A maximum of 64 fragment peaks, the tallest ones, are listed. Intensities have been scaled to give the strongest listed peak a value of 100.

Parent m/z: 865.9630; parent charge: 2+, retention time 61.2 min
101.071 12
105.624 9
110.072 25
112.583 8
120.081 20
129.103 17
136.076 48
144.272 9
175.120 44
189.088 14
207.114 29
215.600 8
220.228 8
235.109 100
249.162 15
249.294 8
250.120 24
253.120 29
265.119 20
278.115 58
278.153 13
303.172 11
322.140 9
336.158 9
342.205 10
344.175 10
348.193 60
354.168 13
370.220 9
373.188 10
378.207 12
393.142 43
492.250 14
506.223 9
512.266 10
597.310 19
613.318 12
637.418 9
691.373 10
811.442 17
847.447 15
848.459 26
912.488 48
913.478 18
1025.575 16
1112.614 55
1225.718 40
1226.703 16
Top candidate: NYDILSLTTISTPHR
Conf.: 0.99
Calculated mass: 1729.8999 Da
Precursor mass error: +6.7 ppm
Share of listed intensity explained: 40%
Cleavages seen: 9 of 14
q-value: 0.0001
Stretches of unproven order: N1-Y2, T9-I10, S11-H14
Peak labels:
- Imm-H, 110.07
- Imm-Y, 136.08
- y1, 175.12
- a2, 250.12
- b2, 278.12
- internal-DIL, 342.21
- b3, 393.14
- b4, 506.22
- y5, 597.31
- y7, 811.44
- y8, 912.49
- y9, 1025.58
- y10, 1112.61

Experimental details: In terms of species, the sample is from Saccharomyces cerevisiae. Sample conditions: material: mitochondria; genotype: wild type; method: Orbitrap Exploris 480, DDA positive mode. Digestion enzyme: trypsin. How were the ions fragmented? By HCD.